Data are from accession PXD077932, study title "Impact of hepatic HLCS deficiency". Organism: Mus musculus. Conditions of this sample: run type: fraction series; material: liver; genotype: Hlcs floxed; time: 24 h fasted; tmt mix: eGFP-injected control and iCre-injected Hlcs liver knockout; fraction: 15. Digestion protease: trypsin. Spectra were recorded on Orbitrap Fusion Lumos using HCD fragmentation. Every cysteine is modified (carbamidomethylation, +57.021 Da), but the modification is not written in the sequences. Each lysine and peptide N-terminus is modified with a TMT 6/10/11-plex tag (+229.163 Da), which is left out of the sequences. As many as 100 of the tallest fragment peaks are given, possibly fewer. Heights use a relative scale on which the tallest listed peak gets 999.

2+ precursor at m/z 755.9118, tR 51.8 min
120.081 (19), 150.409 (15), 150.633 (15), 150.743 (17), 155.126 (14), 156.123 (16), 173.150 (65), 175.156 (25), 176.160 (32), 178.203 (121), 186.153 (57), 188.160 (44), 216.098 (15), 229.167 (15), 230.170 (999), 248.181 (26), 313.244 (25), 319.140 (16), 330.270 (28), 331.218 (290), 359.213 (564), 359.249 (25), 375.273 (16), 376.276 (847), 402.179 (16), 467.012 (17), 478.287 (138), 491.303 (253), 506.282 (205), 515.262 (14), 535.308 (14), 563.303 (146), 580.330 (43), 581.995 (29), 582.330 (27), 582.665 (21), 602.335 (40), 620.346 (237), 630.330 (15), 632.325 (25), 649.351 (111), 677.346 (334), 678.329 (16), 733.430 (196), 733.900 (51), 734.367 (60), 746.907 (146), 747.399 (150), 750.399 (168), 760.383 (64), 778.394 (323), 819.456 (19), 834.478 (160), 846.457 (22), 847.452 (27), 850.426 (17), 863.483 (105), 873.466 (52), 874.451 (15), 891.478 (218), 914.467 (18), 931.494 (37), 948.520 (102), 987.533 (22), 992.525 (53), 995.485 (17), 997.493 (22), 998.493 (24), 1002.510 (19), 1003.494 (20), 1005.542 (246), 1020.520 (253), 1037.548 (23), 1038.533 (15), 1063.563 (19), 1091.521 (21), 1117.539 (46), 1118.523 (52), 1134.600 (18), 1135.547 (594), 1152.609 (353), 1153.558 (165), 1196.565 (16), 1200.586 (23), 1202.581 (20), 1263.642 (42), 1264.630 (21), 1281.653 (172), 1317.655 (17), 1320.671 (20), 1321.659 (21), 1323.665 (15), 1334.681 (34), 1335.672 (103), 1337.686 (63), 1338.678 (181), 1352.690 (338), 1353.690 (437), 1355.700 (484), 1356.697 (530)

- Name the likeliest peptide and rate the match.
  EFGNTLEDK
How sure: near certain

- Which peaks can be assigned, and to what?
  - 376.276: y1
- 491.303: y2
- 620.346: y3
- 733.430: y4
- 834.478: y5
- 948.520: y6
- 1005.542: y7
- 1152.609: y8
- 359.213: b1
- 506.282: b2
- 563.303: b3
- 677.346: b4
- 778.394: b5
- 891.478: b6
- 1020.520: b7
- 1135.547: b8
- 359.249: y1-NH3
- 602.335: y3-H2O
- 931.494: y6-NH3
- 987.533: y7-H2O
- 1134.600: y8-H2O
- 760.383: b5-H2O
- 873.466: b6-H2O
- 874.451: b6-NH3
- 1002.510: b7-H2O
- 1003.494: b7-NH3
- 1117.539: b8-H2O
- 1118.523: b8-NH3
- 331.218: a1
- 478.287: a2
- 535.308: a3
- 649.351: a4
- 750.399: a5
- 863.483: a6
- 992.525: a7
- 746.907: precursor-H2O++
- 747.399: precursor-NH3++
- 216.098: internal NT
- 319.140: internal FGN
- 120.081: Imm-F
- 230.170: cleaved tag

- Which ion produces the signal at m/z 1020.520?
  The signal at m/z 1020.520 is annotated b7: the first 7 residues (EFGNTLE), charge 1+.

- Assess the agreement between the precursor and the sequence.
  The m/z calculates to 755.9113, so the error is +0.6 ppm.

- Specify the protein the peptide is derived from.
  Apolipoprotein C-I (Apoc1, P34928), residues 43 to 51.

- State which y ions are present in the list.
  y1, y2, y3, y4, y5, y6, y7 and y8.